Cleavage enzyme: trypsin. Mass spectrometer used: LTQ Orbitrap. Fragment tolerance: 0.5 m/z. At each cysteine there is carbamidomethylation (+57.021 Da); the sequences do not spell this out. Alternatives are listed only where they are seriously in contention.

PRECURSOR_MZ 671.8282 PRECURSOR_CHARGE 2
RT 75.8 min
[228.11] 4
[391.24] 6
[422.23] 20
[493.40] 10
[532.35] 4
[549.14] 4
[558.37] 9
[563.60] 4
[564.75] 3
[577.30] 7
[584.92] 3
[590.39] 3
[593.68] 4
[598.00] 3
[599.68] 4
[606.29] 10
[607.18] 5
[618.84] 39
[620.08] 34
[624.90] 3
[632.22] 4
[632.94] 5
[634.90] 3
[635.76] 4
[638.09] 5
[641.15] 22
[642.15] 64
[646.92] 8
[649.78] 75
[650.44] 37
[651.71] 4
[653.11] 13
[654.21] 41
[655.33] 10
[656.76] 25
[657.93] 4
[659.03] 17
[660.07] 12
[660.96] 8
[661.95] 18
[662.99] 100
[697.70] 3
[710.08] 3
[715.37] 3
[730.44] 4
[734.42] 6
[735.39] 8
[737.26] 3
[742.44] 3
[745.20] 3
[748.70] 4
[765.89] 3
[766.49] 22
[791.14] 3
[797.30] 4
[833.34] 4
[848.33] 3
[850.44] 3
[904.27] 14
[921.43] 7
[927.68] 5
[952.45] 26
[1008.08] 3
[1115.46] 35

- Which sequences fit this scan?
  - LNYWCLASTSK (confident)

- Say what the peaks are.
  228.11 b2, 391.24 b3, 422.23 y4, 493.40 y5, 558.37 y9^2+, 577.30 b4, 606.29 y6, 662.99 precursor-H2O^2+, 737.26 b5, 766.49 y7, 833.34 b6-NH3, 850.44 b6, 904.27 b7-NH3, 921.43 b7, 952.45 y8, 1115.46 y9

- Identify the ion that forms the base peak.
  The peak at m/z 662.99 is precursor-H2O^2+: the whole peptide after loss of water.

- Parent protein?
  AP-3 complex subunit mu (APM3, P38153), residues 72 to 82.